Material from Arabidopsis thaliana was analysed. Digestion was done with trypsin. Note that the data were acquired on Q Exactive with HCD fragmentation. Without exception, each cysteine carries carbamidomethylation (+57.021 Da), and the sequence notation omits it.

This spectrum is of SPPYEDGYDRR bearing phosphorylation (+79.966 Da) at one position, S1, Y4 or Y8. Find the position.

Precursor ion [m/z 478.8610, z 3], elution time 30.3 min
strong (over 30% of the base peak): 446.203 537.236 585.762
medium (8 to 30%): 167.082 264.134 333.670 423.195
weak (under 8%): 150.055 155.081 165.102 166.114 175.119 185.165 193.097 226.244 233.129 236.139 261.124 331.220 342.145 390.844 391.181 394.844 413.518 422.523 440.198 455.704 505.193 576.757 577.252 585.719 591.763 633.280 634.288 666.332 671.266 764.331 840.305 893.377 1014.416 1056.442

S1 accounts for y8(2+) at 537.236, y9(2+) at 585.762 and y10(2+) at 634.288, which Y4 cannot do. A fit to y5(2+) at 333.670, y8(2+) at 537.236 and y9(2+) at 585.762 is obtained with S1 and not with Y8. S1 is the site: S[Phospho]PPYEDGYDRR.

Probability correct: 99%
Annotation: 166.114 y2(2+); 167.082 b2-H3PO4; 175.119 y1; 233.129 internal PY-CO; 261.124 internal PY; 264.134 b3-H3PO4; 331.220 y2; 333.670 y5(2+); 390.844 y9(3+); 391.181 y6(2+); 423.195 y10(3+); 446.203 p-H3PO4(3+); 455.704 y7(2+); 505.193 internal PYED; 537.236 y8(2+); 576.757 y9-H2O(2+); 577.252 y9-NH3(2+); 585.762 y9(2+); 634.288 y10(2+); 666.332 y5; 671.266 b6-H3PO4; 764.331 y6-NH3; 893.377 y7-NH3; 1056.442 y8-NH3